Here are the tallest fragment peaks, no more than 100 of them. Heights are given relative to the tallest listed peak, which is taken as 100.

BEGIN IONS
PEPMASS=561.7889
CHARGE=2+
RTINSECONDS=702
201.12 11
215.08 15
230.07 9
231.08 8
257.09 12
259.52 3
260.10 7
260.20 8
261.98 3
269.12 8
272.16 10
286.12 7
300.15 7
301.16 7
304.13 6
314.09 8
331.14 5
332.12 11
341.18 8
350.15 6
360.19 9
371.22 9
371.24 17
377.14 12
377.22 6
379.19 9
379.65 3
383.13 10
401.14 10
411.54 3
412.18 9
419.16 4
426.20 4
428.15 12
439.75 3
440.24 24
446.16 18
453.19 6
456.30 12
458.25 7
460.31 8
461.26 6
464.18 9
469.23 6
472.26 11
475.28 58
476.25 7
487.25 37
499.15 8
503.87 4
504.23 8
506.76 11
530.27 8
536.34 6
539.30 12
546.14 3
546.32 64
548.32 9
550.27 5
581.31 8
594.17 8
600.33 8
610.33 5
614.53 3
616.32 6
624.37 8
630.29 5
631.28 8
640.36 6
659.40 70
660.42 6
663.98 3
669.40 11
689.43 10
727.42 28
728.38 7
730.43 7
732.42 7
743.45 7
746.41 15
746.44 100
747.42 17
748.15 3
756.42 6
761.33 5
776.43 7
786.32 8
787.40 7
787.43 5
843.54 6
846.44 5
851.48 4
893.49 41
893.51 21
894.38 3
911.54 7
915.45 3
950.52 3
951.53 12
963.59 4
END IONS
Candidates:
#1 (cam)-DGFSLASQLK 80%
#2 D(cam)GFSLASQLK 5%
From protein: Unconventional myosin-XVIIIa (Myo18a, Q9JMH9); Location: 358-367; Neutral mass: 1121.563 Da
Fragment assignments, assuming the first:
m/z 230.07: b2
m/z 260.20: y2
m/z 377.14: b3
m/z 446.16: b4-H2O
m/z 458.25: y4-NH3
m/z 464.18: b4
m/z 475.28: y4
m/z 546.32: y5
m/z 630.29: b6-H2O
m/z 659.40: y6
m/z 746.44: y7
m/z 893.51: y8
m/z 950.52: y9

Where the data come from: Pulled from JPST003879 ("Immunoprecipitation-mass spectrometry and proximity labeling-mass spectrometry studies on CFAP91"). Sampled organism(s): Mus musculus. Sample conditions: method: nanoLC-MS/MS, timsTOF Pro. Enzyme: trypsin.